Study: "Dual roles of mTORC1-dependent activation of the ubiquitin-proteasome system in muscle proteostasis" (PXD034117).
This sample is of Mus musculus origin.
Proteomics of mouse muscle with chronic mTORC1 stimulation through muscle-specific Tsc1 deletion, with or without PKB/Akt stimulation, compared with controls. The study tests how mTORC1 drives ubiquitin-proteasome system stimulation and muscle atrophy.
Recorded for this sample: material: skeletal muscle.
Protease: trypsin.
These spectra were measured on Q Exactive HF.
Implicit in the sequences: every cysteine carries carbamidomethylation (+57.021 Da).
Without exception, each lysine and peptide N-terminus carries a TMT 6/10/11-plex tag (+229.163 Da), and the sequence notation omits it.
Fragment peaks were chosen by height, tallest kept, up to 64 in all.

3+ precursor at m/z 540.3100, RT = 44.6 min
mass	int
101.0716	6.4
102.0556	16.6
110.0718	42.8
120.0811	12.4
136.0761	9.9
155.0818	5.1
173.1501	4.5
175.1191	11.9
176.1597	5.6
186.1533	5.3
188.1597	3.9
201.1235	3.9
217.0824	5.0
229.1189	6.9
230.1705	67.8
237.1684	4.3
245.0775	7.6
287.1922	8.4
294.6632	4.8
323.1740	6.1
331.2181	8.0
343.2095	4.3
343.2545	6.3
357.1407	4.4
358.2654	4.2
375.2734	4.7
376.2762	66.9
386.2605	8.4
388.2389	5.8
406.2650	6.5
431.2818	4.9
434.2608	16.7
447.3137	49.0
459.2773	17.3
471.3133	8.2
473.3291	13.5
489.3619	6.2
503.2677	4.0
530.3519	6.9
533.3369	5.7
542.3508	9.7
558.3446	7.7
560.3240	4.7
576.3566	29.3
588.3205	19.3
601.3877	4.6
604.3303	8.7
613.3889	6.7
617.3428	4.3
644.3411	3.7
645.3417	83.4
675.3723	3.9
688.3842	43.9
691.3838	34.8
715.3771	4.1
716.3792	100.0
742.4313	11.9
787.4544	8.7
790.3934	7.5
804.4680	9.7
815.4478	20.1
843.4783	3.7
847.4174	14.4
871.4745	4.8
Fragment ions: [(102.06, "E immonium"), (201.12, "int LD-CO"), (217.08, "int DE-CO"), (229.12, "int LD"), (230.17, "tag ion"), (245.08, "int DE"), (331.22, "b1+"), (358.27, "y1-H2O+"), (376.28, "y1+"), (388.24, "b2+"), (431.28, "a3+"), (447.31, "y2+"), (459.28, "b3+"), (558.34, "y3-H2O+"), (560.32, "a4+"), (576.36, "y3+"), (588.32, "b4+"), (617.34, "a5+"), (645.34, "b5+"), (688.38, "a6+"), (691.38, "y4+"), (716.38, "b6+"), (787.45, "a7+"), (804.47, "y5+"), (815.45, "b7+")]
Suggested sequence: TGAEGAVLDEAK (high)
Monoisotopic mass: 1617.8979 Da | Share of listed intensity explained: 67% | Measured neutral mass: 1617.908 Da